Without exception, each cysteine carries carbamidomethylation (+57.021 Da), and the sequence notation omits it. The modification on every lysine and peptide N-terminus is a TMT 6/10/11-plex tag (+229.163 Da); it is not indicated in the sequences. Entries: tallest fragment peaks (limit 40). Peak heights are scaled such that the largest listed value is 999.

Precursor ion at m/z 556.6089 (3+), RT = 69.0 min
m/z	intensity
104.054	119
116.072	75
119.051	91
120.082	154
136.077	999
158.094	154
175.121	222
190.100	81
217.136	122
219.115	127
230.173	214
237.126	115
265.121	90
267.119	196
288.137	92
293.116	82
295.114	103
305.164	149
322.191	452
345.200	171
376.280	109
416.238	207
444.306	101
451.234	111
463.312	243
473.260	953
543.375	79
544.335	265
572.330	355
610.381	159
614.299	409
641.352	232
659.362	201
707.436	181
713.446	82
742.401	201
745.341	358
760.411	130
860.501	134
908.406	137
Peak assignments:
- 175.121: y1
- 322.191: y2
- 451.234: y3
- 614.299: y4
- 745.341: y5
- 908.406: y6
- 345.200: b1
- 416.238: b2
- 473.260: b3
- 572.330: b4
- 659.362: b5
- 760.411: b6
- 158.094: y1-NH3
- 305.164: y2-NH3
- 641.352: b5-H2O
- 742.401: b6-H2O
- 544.335: a4
- 237.126: int TY-CO
- 265.121: int TY
- 267.119: int YM-CO
- 293.116: int YE
- 295.114: int YM
- 104.054: immonium M
- 120.082: immonium F
- 136.077: immonium Y
- 230.173: cleaved tag
Proposed sequence: DAGVSTYMYEFR 99%
PTMs: only the fixed ones | Chemical formula: C72[13C]4H111N16[15N]O23S | Monoisotopic mass: 1666.7864 Da | Share of listed intensity explained: 80% | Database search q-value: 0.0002 | Observed mass: 1666.805 Da
Further peaks fit a co-eluting peptide: ITVTSEVPFSK (3+, m/z 556.01): y1 376.280, b2 444.306, y2 463.312, b3 543.375, y3 610.381, y4 707.436, b6 860.501

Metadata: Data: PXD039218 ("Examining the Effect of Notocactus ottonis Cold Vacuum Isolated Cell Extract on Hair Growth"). Sample conditions: organism: Mus musculus; material: skin; treatment: vehicle (propylene glycol, ethanol, water); time: 1 week; fraction: 4. The sample was digested using trypsin. MS/MS on Q Exactive, fragmentation by HCD.